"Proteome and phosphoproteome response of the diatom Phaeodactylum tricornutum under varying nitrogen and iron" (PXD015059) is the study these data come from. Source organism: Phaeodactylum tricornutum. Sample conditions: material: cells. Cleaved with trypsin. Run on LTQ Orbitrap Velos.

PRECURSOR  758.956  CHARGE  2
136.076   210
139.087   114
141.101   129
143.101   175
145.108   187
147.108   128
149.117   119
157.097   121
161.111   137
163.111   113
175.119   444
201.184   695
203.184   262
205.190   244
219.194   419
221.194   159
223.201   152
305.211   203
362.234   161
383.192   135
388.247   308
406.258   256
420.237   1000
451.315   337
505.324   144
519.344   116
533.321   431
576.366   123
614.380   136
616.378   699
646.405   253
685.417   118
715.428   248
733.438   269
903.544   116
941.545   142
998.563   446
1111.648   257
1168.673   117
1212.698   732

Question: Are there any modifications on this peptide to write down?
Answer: Yes - an iTRAQ 8-plex tag on the N-terminus.

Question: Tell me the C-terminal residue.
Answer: R (arginine).

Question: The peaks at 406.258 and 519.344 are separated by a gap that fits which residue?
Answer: The interval measures 113.086 and matches leucine or isoleucine (L/I), residue mass 113.084.

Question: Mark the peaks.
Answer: 616.378 y_5, 998.563 y_9, 175.119 y_1, 1111.648 y_10, 406.258 b_1, 305.211 intact tag, 941.545 y_8, 383.192 internal GPLD, 576.366 b_3, 519.344 b_2

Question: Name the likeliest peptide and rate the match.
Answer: (itraq8)-TIGPLDQVTIR
How sure: 99%

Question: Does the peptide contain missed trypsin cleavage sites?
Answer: Zero missed sites.